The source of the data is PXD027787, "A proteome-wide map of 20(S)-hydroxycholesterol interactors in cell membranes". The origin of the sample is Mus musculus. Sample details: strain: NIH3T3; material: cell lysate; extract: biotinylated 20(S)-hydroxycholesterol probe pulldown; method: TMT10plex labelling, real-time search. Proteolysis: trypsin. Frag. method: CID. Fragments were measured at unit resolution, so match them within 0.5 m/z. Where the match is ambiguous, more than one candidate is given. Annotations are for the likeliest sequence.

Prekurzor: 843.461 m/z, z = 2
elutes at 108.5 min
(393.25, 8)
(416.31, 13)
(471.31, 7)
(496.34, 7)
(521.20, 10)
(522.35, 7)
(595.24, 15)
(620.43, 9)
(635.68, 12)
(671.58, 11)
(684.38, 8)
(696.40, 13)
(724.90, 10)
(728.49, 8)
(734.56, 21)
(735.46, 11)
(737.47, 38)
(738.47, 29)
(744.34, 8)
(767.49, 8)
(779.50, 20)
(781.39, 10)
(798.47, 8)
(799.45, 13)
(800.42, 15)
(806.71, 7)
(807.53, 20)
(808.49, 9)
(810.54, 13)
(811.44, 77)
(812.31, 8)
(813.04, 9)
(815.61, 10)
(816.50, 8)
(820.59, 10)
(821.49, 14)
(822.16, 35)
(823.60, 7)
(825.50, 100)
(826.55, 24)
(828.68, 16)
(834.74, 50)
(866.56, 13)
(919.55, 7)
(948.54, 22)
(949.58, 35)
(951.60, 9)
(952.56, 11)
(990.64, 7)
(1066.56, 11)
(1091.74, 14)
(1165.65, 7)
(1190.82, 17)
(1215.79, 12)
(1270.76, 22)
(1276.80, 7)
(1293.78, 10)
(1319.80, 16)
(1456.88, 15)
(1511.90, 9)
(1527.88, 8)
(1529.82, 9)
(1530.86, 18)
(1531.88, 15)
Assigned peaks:
y(4)	416.31
y(8)	820.59
y(9)	919.55
y(10)	990.64
y(11)	1091.74
y(12)	1190.82
y(13)	1319.80
b(2)	496.34
b(3)	595.24
b(4)	696.40
b(5)	767.49
b(6)	866.56
b(10)	1270.76
b(11)^2	671.58
b(13)	1511.90
b(8)-H2O	1066.56
p-H2O^2	834.74
Leading candidate: [+229.1629]-HEVTAVFAADAVAR
Assignment confidence: firm
Modified residues: a TMT 6/10/11-plex tag on the N-terminus
Elemental formula: C72[13C]4H121N20[15N]O22
Calculated monoisotopic mass: 1684.9100 Da
Protein match: 2-hydroxyacyl-CoA lyase 2 (Ilvbl, Q8BU33)
Position in protein: 97-110